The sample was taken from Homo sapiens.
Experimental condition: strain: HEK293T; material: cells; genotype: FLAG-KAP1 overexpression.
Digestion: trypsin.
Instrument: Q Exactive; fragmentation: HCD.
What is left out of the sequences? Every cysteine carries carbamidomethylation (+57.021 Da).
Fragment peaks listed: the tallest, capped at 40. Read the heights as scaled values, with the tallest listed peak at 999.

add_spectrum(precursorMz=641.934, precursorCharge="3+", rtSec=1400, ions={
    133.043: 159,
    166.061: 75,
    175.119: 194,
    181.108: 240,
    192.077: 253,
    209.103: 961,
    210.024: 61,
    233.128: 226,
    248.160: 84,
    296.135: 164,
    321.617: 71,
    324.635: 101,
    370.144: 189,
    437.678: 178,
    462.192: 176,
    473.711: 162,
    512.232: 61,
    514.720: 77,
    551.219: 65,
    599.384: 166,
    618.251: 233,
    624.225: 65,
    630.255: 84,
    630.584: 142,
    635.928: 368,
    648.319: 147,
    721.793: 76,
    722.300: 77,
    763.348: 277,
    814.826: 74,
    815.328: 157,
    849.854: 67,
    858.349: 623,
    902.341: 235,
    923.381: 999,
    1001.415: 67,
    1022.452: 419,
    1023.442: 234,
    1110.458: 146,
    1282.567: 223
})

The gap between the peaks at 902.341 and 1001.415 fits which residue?
With a residue mass of 99.068, valine (V) matches the gap of 99.074.

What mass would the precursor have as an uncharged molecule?
1922.780 Da; that is (m/z − 1.00728) times 3.

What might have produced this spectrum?
AHSGECPYVCDQCGKR (confidence 0.99)

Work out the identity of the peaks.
{"923.381": "y_7+", "209.103": "b_2+", "858.349": "y_14++", "1022.452": "y_8+", "635.928": "prec-H2O+++", "763.348": "y_6+", "181.108": "a_2+", "902.341": "b_8+", "618.251": "y_15+++", "1282.567": "y_10+", "175.119": "y_1+", "370.144": "b_7++", "462.192": "y_7++", "296.135": "b_3+", "133.043": "imm. C(cam)", "648.319": "y_5+", "722.300": "y_11++ iso1", "721.793": "y_11++", "814.826": "y_13++", "321.617": "b_6++", "1001.415": "b_9+", "624.225": "b_6-H2O+"}